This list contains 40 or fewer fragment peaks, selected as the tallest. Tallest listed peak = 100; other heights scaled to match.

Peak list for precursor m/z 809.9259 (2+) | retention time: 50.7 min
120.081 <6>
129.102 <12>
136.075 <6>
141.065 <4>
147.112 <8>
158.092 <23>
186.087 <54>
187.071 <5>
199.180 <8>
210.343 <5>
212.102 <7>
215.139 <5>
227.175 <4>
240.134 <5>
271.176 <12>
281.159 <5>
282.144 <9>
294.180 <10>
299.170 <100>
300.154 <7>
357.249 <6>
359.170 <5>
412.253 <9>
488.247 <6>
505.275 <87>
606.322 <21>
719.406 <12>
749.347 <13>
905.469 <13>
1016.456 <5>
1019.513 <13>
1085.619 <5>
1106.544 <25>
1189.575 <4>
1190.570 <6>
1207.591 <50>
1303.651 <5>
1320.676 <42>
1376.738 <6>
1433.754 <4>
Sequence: NAIITSNGELTPNFK
Chance of being right: 0.99
Elemental formula: C71H115N19O24 | Monoisotopic mass: 1617.8362 Da | Mass error: +0.6 ppm | Intensity explained: 91% | Cleavages seen: 11 of 14 | Source protein: Alpha-aminoadipic semialdehyde synthase, mitochondrial-like (LOC116286530, A0A6P8GZJ6) | Residues the ladder does not order: N1-A2, G8-E9, P12-N13
Identified fragments: imm(F) = 120.08, y1-H2O = 129.10, y1 = 147.11, a2 = 158.09, b2 = 186.09, internal GE = 187.07, internal II-CO = 199.18, internal PN = 212.10, internal IT = 215.14, internal II = 227.18, a3 = 271.18, b3-H2O = 281.16, b3-NH3 = 282.14, y2 = 294.18, b3 = 299.17, internal GEL = 300.15, internal PNF = 359.17, b4 = 412.25, y4-NH3 = 488.25, y4 = 505.28, y5 = 606.32, y6 = 719.41, y8 = 905.47, y9 = 1019.51, y10 = 1106.54, y11-H2O = 1189.58, y11-NH3 = 1190.57, y11 = 1207.59, y12-NH3 = 1303.65, y12 = 1320.68, y13 = 1433.75

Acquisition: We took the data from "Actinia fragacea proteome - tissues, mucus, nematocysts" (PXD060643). Sample source (organism): Actinia fragacea. Proteome survey of the sea anemone Actinia fragacea, comparing the venomous nematocyst extract with four tissues (acrorhagi, tentacles, mesenteric filaments, column) and mucus secretion. Nematocysts were isolated from pooled tentacles of specimen batches, and tissues and mucus were dissected from three specimens, to catalogue toxins, antimicrobial peptides and other bioactive proteins. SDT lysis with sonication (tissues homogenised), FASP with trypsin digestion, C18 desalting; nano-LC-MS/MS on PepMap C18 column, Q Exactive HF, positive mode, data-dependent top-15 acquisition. The sample: material: nematocysts; extract: SDT buffer protein extract, trypsin digest. Protease used: trypsin. What were the spectra measured on? Q Exactive HF.